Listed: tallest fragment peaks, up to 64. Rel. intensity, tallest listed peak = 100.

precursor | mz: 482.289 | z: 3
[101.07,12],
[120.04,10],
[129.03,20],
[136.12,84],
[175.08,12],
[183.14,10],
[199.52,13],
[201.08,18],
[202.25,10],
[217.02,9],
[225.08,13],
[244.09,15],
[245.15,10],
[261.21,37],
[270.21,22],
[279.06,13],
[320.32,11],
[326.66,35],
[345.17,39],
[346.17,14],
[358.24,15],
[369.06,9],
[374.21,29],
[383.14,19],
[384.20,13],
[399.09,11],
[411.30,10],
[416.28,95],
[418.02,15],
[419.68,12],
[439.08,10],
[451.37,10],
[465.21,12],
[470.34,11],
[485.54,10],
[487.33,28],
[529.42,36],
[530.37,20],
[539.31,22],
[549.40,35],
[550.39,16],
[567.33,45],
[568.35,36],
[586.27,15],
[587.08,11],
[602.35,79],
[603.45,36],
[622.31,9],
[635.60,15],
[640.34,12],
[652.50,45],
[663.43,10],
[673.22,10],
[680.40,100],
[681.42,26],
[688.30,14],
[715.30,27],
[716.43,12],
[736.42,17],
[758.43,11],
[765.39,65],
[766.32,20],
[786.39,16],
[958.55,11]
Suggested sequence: IRLPSLYDLINK [99%]
Mods: none | Chemical formula: C67H113N17O18 | Calculated mass: 1443.8449 Da | Backbone bonds with an ion: 7 of 11 | Protein's organism: Homo sapiens | Neutral mass: 1443.845 Da | Residues the ladder does not order: I1-R2, L3-S5, N11-K12
Fragment matches: 261.21 y_2 +NK; 374.21 y_3 +I; 487.33 y_4 +L; 602.35 y_5 +D; 765.39 y_6 +Y; 270.21 b_2 +IR; 567.33 b_5 +LPS; 680.40 b_6 +L; 958.55 b_8 +YD; 129.03 y_1-H2O; 539.31 a_5; 244.09 y_2-NH3 or y_4++; 383.14 y_6++ or b_3; 136.12 imm(Y); 603.45 y_5 isotope; 681.42 b_6 isotope; 766.32 y_6 isotope

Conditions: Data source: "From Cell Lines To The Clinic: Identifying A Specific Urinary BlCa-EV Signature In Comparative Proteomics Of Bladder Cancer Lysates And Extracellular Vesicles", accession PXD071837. Source species: Homo sapiens. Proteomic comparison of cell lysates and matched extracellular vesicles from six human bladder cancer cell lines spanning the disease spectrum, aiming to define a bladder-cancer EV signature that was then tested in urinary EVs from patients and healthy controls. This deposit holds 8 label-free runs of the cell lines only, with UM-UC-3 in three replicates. For digestion, trypsin was used. The instrument in this experiment was Orbitrap Eclipse; ions were fragmented by HCD. Low-resolution MS/MS; allow 0.5 m/z on fragment masses.